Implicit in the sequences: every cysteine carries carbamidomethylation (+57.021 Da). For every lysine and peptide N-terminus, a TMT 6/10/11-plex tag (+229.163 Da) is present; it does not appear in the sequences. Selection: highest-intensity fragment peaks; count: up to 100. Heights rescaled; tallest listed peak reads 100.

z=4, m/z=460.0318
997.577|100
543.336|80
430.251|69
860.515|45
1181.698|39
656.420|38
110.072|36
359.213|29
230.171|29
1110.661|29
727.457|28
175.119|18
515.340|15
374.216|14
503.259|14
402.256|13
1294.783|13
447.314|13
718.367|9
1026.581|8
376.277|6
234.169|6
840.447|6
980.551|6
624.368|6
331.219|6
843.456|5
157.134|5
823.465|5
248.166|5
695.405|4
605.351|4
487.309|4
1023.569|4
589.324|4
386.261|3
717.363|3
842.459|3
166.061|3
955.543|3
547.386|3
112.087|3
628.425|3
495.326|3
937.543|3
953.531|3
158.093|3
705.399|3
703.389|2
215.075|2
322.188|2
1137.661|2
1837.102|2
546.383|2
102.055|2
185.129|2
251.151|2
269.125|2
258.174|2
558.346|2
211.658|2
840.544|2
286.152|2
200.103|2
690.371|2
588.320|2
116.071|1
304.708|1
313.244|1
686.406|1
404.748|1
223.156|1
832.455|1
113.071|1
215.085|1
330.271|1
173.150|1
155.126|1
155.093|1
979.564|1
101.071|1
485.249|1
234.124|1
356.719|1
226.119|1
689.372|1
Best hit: EAILAIHKEAQR (confidence 0.99)
PTMs: only the fixed ones; Formula: C76[13C]8H143N21[15N]2O22; Monoisotopic mass: 1836.0987 Da; Precursor mass error: -0.3 ppm; Matched intensity: 83%; Cleavages seen: 10 of 11; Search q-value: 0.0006; From protein: Alpha-actinin-4 (ACTN4, O43707)
Assignments:
101.07	imm Q
102.06	imm E
110.07	imm H
112.09	imm R-17
157.13	internal AI-28
158.09	y1-17
175.12	y1
185.13	internal AI
200.10	internal AQ
223.16	internal IH-28
230.17	whole tag
251.15	internal IH
286.15	y2-17
322.19	internal AIH
331.22	a1
359.21	b1
374.22	y3
402.26	a2
430.25	b2
485.25	y4-18
487.31	internal KE
495.33	internal HK
503.26	y4
515.34	a3
543.34	b3
558.35	internal KEA
624.37	internal HKE
628.43	a4
656.42	b4
686.41	internal KEAQ
695.41	internal HKEA
727.46	b5
840.54	b6
860.52	y5
979.56	y6-18
980.55	y6-17
997.58	y6
1110.66	y7
1181.70	y8
1294.78	y9
1837.10	prec

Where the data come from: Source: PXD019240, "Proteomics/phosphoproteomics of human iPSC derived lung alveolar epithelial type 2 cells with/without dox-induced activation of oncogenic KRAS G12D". Taxon: Homo sapiens. Conditions of this sample: strain: iPSC line with NKX2-1 GFP and SFTPC tdTomato reporters; material: iPSC-derived alveolar epithelial type 2 cells; genotype: doxycycline-inducible KRAS G12D in AAVS1; extract: whole proteome; tmt mix: doxycycline vs vehicle. The protease used was trypsin. The instrument was Q Exactive HF-X. Multiply charged fragments may be listed at their singly charged m/z, since the data were charge-deconvoluted.